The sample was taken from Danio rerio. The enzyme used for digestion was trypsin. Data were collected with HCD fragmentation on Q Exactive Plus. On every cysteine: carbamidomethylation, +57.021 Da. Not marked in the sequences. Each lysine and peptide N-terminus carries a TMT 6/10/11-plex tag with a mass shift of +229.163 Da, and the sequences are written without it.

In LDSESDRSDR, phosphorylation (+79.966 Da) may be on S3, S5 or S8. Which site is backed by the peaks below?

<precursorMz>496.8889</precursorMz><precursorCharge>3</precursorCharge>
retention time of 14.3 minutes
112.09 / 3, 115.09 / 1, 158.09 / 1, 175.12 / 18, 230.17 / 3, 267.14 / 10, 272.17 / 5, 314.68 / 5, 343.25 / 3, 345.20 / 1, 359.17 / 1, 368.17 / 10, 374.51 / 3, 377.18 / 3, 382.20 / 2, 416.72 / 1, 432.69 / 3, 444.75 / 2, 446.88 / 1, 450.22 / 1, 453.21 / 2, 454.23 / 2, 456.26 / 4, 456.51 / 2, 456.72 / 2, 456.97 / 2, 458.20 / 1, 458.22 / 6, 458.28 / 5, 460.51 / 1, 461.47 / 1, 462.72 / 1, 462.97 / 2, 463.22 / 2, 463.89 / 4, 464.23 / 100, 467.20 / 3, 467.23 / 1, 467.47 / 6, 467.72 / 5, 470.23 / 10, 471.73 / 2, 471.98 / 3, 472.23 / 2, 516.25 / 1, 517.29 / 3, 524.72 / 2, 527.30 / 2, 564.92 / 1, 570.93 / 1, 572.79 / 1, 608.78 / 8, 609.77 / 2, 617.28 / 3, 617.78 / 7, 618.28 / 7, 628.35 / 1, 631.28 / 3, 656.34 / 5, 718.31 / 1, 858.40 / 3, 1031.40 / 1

When tested against y6^2 at 368.17 and y7^2 at 432.69, the placement at S3 holds and the placement at S5 does not. Supporting ion data: y4^2 at 267.14, y6^2 at 368.17 and y3 at 377.18. Fit: S3, not S8. The modification is assigned to S3: LDS(+79.97)ESDRSDR.

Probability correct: 99%
Ions assigned: imm(R-17) = 112.09 | y1-17 = 158.09 | y1 = 175.12 | intact tag = 230.17 | y4^2 = 267.14 | b1 = 343.25 | y3-18 = 359.17 | y6^2 = 368.17 | y3 = 377.18 | y7^2 = 432.69 | b2 = 458.28 | prec-98^3 = 464.23 | y8-98^2 = 467.20 | y4-17 = 516.25 | y9-98^2 = 524.72 | b3-98 = 527.30 | b9-98^2 = 608.78 | y5-17 = 631.28 | b4-98 = 656.34 | y6-17 = 718.31 | b6-98 = 858.40